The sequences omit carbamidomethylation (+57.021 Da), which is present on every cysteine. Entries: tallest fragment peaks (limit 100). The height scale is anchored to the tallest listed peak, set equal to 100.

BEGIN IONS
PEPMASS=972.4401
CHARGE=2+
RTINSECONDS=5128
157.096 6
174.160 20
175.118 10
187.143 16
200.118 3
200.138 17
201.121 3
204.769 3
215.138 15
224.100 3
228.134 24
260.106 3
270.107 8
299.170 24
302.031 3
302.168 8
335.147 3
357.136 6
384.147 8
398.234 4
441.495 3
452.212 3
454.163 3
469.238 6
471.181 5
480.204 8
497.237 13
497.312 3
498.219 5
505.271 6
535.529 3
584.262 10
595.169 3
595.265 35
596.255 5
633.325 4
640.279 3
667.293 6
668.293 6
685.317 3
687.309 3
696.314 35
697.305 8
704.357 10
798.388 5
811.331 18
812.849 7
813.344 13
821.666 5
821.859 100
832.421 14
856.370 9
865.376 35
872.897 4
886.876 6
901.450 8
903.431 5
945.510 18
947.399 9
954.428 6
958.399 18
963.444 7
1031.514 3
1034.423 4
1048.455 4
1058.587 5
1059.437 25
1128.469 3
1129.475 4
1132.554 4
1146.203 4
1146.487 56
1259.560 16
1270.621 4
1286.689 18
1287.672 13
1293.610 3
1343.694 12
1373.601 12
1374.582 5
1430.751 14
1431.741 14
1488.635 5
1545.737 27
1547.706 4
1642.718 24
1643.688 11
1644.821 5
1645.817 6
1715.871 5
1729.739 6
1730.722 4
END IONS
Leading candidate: TLSPGDNLSTFDTPYCR
Reliability: high
Modified residues: only the fixed ones
Calculated mass: 1942.8731 Da
Matched intensity: 60%
Cleavages seen: 14 of 16
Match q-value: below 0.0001
Protein's organism: Cricetulus griseus
Fragment assignments: y1 (175.118) | a2 (187.143) | int. NL-CO (200.138) | int. LS (201.121) | b2 (215.138) | int. NL (228.134) | int. PGD (270.107) | b3 (302.168) | y2 (335.147) | int. SPGD (357.136) | int. PGDN (384.147) | y3-H2O (480.204) | y3 (498.219) | int. PGDNLS (584.262) | y4 (595.265) | b7-H2O (667.293) | b7-NH3 (668.293) | b7 (685.317) | y11++ (687.309) | y5 (696.314) | b8 (798.388) | y6 (811.331) | y14-H2O++ (812.849) | y14-NH3++ (813.344) | y14++ (821.859) | y15-H2O++ (856.370) | y15++ (865.376) | y7 (958.399) | precursor-H2O++ (963.444) | y8 (1059.437) | y9-H2O (1128.469) | y9-NH3 (1129.475) | y9 (1146.487) | y10 (1259.560) | y11 (1373.601) | y12 (1488.635) | y14 (1642.718) | y15 (1729.739)

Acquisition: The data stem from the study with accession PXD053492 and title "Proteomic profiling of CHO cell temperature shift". This one is from Cricetulus griseus. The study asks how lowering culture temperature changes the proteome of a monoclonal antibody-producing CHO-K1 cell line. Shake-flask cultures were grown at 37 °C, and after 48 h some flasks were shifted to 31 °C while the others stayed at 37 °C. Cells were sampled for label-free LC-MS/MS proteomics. Sample details: strain: CHO-K1 (monoclonal antibody producing); material: cells; medium: SFM-II; treatment: temperature shift to 31 °C. The digesting enzyme was trypsin. The spectra come from Orbitrap Eclipse, and fragmentation was by HCD.